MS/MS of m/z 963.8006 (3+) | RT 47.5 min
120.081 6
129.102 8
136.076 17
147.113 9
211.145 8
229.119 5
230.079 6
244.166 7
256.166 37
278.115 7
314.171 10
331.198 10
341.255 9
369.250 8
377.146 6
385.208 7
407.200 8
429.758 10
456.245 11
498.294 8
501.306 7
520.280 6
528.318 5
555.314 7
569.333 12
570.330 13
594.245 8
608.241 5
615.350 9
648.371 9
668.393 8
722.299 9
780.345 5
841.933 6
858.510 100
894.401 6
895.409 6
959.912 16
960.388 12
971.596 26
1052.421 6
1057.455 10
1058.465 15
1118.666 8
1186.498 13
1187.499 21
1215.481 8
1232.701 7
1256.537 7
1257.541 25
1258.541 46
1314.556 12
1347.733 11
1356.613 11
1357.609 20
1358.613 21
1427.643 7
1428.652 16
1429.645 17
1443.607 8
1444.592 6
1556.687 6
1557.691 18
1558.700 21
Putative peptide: YNDEEKGESYVEVDNFIPLFGLSPK
Probability: 99%
Mods: none
Chemical formula: C132H193N29O44
Calculated monoisotopic mass: 2888.3756 Da
Precursor mass error: +1.5 ppm
Intensity explained: 41%
Source protein: Ferredoxin--NADP reductase (Celly_1975, F0RD96)
Protein positions: 229-253
Organism: Cellulophaga lytica
Labelled peaks: y8 at 858.510, y9 at 971.596, imm Y at 136.076, b16^2+ at 959.912, b11 at 1314.556, y12 at 1347.733, y3-NH3 at 314.171, y8^2+ at 429.758, y3 at 331.198, PLFGLS internal at 615.350, b12^2+ at 722.299, y1 at 147.113, y6 at 648.371, y10 at 1118.666, b10 at 1215.481, b12 at 1443.607, y1-H2O at 129.102, y11 at 1232.701, y2 at 244.166, y5 at 501.306, b2 at 278.115, imm F at 120.081, DNF internal at 377.146, b9 at 1052.421, b10^2+ at 608.241, PLFGL internal at 528.318
Probable second peptide in the scan: AALIEAVAEYDEELMEK [z=2] - b3 at 256.166, b4 at 369.250, y3 at 407.200, b5 at 498.294, y4 at 520.280, b6 at 569.333, y10 at 1256.537

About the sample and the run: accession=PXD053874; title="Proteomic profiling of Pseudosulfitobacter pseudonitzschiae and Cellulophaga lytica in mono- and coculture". The study covers Cellulophaga lytica and Pseudosulfitobacter pseudonitzschiae. Conditions of this sample: material: cells from agar colonies; medium: RMAR agar (1.2% agar). Digestion protease: trypsin. Instrument used: Orbitrap Exploris 480. Fragmentation used: HCD.